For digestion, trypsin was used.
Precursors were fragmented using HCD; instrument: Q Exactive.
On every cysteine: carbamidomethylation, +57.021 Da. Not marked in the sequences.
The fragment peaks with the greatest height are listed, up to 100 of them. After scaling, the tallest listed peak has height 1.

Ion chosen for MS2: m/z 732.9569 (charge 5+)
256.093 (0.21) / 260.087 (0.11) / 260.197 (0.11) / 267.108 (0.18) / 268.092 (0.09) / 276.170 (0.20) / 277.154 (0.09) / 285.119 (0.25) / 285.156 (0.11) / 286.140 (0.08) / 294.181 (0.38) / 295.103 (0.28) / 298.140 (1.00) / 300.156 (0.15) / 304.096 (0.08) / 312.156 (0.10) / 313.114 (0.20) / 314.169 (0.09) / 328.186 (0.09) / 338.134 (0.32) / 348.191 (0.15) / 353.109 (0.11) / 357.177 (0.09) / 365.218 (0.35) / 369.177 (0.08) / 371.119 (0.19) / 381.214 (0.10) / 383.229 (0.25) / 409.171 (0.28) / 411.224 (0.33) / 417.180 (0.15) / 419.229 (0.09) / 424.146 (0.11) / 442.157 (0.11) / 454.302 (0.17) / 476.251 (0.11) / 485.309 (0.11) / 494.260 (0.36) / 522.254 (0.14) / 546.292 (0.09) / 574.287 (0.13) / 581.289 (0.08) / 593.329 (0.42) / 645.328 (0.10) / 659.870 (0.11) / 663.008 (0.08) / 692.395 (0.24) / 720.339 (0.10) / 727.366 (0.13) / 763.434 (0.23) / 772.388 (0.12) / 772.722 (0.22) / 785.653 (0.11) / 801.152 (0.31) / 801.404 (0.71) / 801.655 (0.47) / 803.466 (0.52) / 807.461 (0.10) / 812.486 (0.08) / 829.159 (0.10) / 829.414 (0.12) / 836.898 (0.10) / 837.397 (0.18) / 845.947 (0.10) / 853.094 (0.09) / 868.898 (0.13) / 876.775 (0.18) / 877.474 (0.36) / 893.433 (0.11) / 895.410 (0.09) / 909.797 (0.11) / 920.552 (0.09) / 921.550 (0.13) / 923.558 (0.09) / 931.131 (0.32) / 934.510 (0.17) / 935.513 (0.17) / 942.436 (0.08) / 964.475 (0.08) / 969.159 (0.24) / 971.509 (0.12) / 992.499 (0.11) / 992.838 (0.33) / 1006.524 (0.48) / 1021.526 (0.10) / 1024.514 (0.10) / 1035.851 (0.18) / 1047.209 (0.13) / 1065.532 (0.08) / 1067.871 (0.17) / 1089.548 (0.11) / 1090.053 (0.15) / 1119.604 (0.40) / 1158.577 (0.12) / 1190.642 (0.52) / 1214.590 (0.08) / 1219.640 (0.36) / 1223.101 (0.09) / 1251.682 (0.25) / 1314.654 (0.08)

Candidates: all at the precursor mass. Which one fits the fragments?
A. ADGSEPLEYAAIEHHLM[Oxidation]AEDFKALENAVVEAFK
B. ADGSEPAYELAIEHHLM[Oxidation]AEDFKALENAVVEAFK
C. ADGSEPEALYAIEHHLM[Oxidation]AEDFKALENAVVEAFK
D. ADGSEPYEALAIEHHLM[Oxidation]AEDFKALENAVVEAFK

C, namely ADGSEPEALYAIEHHLM[Oxidation]AEDFKALENAVVEAFK. Totals of matched b and y ions: 18 for A, 18 for B, 20 for C and 18 for D.

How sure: 0.99
Marked peaks:
y(2)	294.181
y(3)	365.218
y(4)	494.260
y(5)	593.329
y(6)	692.395
y(7)	763.434
y(8)	877.474
y(9)	1006.524
y(10)	1119.604
y(11)	1190.642
y(12)^2	659.870
y(17)^2	964.475
y(19)^2	1089.548
y(20)^3	772.388
y(22)^3	853.094
y(23)^2	1314.654
y(23)^3	876.775
y(24)^3	931.131
y(26)^3	992.499
y(28)^3	1067.871
y(2)-H2O	276.170
y(2)-NH3	277.154
y(3)-NH3	348.191
y(4)-H2O	476.251
b(4)-H2O	313.114
b(5)-H2O	442.157
internal-DGS	260.087
internal-NAV	285.156
internal-PEA	298.140
internal-VEA	300.156
internal-EAL	314.169
internal-VVE	328.186
internal-LEN	357.177
internal-PEAL	411.224
internal-ALYA	419.229
internal-PEALY	574.287
internal-PEALYA	645.328
y(20)^3 13C	772.722
y(26)^3 13C	992.838
y(19)^2 13C	1090.053